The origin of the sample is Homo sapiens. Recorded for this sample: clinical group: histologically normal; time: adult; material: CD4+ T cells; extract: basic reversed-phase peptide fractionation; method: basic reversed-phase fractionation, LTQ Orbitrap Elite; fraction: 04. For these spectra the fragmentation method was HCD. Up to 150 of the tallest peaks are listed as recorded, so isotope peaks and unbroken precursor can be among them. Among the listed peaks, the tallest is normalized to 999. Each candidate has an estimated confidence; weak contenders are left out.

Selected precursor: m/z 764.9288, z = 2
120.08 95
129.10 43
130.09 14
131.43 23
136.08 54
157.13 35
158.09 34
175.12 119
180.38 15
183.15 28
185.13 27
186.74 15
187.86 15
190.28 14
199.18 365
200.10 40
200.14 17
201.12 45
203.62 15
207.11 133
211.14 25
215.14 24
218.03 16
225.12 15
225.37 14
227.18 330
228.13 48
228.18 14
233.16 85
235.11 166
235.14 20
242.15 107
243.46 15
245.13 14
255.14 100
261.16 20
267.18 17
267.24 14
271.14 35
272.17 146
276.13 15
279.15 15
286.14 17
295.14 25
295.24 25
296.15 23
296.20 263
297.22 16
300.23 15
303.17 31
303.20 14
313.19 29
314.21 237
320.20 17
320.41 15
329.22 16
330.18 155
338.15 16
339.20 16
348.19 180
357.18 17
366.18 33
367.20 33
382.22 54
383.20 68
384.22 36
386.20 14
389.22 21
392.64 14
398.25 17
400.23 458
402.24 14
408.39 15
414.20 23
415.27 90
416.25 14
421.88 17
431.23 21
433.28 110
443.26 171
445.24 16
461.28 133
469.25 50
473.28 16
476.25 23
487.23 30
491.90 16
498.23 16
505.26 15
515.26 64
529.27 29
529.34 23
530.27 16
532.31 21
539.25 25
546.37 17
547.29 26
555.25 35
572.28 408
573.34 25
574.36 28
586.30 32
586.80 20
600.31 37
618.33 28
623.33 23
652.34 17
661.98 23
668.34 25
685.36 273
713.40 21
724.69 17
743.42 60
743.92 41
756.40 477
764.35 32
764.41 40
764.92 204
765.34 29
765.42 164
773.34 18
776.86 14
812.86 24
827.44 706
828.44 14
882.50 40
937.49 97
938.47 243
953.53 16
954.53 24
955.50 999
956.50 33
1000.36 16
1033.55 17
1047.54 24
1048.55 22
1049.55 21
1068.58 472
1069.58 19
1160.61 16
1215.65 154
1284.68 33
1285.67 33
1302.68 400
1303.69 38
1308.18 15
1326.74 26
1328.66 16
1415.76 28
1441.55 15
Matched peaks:
120.08 immonium F
157.13 int AL-CO
158.09 y1-NH3
175.12 y1
185.13 int AL
199.18 a2
200.10 int QA
201.12 int LS
207.11 int SF-CO
227.18 b2
228.18 b2 isotope
233.16 int FI-CO
235.11 int SF
242.15 int IQ
255.14 y2-NH3
261.16 int FI
271.14 int QAA
272.17 y2
286.14 int LGD
296.20 b3-H2O
313.19 int IQA
314.21 b3
330.18 int LSF-H2O
348.19 int LSF
357.18 int ALGD
382.22 y3-H2O
383.20 y3-NH3
384.22 int IQAA
389.22 int FIQ
400.23 y3
414.20 int LGDQ
433.28 a4
443.26 b4-H2O
461.28 b4
469.25 y9-H2O 2+
476.25 int SFIQ
498.23 y4-NH3
515.26 y4
546.37 a5
555.25 y5-NH3
572.28 y5
574.36 b5
668.34 y6-NH3
685.36 y6
756.40 y7
764.92 parent 2+
765.42 parent 2+ isotope
827.44 y8
828.44 y8 isotope
937.49 y9-H2O
938.47 y9-NH3
955.50 y9
956.50 y9 isotope
1068.58 y10
1069.58 y10 isotope
1215.65 y11
1284.68 y12-H2O
1302.68 y12
1303.69 y12 isotope
1415.76 y13
Match: LLSFIQAALGDQPR
Estimated probability: 99%
Modifications: none
Error: +1.4 ppm
Intensity explained: 81%
Bond coverage: 13 of 13
Protein: U5 small nuclear ribonucleoprotein 200 kDa helicase (SNRNP200, O75643)
Residues: 116-129
Order taken from the database: none